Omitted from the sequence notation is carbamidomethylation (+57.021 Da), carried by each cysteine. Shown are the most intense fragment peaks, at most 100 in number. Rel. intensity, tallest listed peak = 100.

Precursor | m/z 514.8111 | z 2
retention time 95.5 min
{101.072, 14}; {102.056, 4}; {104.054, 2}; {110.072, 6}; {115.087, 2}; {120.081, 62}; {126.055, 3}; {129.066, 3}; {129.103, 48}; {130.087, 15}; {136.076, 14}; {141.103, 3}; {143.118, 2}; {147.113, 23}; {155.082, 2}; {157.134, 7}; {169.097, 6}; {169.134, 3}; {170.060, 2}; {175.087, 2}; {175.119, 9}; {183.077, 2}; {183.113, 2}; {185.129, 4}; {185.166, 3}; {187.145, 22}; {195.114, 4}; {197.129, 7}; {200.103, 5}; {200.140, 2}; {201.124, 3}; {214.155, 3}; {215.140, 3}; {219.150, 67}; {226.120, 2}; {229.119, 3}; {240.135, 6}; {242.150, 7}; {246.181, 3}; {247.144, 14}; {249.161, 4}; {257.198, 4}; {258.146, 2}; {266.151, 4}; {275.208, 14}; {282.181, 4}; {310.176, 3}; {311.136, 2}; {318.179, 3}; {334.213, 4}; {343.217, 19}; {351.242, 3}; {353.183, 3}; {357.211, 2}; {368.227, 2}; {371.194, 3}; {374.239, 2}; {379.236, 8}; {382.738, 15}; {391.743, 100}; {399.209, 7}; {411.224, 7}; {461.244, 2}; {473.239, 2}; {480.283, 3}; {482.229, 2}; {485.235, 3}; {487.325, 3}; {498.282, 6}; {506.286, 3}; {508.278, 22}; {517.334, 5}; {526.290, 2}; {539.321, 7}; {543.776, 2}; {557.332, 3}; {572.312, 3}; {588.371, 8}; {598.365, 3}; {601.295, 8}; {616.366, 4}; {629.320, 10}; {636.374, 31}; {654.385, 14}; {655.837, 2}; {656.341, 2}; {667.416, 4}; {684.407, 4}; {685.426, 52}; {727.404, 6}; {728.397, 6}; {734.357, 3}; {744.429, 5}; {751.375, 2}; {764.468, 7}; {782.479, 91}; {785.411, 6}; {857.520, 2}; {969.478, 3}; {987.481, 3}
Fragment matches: Imm-E 102.056 | Imm-F 120.081 | y1-H2O 129.103 | y1-NH3 130.087 | int PA-CO 141.103 | y1 147.113 | int AL-CO 157.134 | int PA 169.097 | int VP-CO 169.134 | int AL 185.129 | int PP 195.114 | int VP 197.129 | a2 219.150 | int EK-H2O 240.135 | b2 247.144 | y2-H2O 257.198 | int EK 258.146 | int PPA 266.151 | y2 275.208 | int PAL 282.181 | y6-H2O²⁺ 334.213 | y6²⁺ 343.217 | int PPAL 379.236 | y7-H2O²⁺ 382.738 | y7²⁺ 391.743 | int PALE 411.224 | int PPALE 508.278 | y4 517.334 | int PALEK 539.321 | y5 588.371 | int PPALEK 636.374 | y6-H2O 667.416 | y6 685.426 | y7-H2O 764.468 | y7 782.479
Possible peptides: {"FVPPALEKK": "99%"}
Mods: none | Chemical formula: C50H81N11O12 | Monoisotopic mass: 1027.6066 Da | Share of listed intensity explained: 71% | Protein's organism: Homo sapiens | Neutral mass: 1027.608 Da

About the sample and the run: Species: Homo sapiens. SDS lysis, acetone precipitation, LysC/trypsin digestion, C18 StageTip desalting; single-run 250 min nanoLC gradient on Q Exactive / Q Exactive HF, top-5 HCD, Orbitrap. Recorded for this sample: material: cell line; strain: PEO1. The sample was digested using trypsin. Fragmentation was done with HCD.